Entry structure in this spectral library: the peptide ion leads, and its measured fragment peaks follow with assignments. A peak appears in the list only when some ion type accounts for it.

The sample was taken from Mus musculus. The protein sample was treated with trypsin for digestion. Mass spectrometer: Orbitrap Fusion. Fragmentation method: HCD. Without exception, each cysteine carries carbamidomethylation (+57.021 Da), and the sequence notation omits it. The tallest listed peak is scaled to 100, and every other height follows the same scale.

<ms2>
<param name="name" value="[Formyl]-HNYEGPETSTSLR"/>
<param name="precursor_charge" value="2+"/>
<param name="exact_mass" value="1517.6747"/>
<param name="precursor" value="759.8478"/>
<Mz>110.071 166.061 175.119 280.106 415.173 443.168 563.317 572.211 629.226 664.360 750.845 890.464 947.477 1076.522 1239.580</Mz>
<i>15 40 14 100 22 30 19 54 16 13 52 24 72 50 13</i>
<label>"immonium H" "b1" "y1" "b2" "a3" "b3" "y5" "b4" "b5" "y6" "p-H2O²⁺" "y8" "y9" "y10" "y11"</label>
</ms2>
How sure: very likely, 90%

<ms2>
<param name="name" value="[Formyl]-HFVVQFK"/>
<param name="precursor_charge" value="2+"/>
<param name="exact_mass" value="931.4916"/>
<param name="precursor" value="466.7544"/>
<Mz>101.071 110.072 120.081 129.103 130.087 138.066 147.113 166.061 228.135 247.145 276.172 285.135 294.181 295.118 313.130 327.204 384.205 394.191 404.229 405.215 412.199 422.241 457.747 483.275 493.260 511.267 521.309 620.377 639.333 767.447</Mz>
<i>6 45 27 30 28 11 30 100 8 5 6 22 32 10 55 9 7 9 10 13 33 15 35 6 6 19 22 39 7 27</i>
<label>"immonium Q" "immonium H" "immonium F" "y1-H2O" "y1-NH3" "a1" "y1" "b1" "int VQ" "int FV" "y2-H2O" "a2" "y2" "b2-H2O" "b2" "int VVQ" "a3" "b3-H2O" "y3-H2O" "y3-NH3" "b3" "y3" "p-H2O²⁺" "a4" "b4-H2O" "b4" "y4" "y5" "b5" "y6"</label>
</ms2>
How sure: very likely, 90%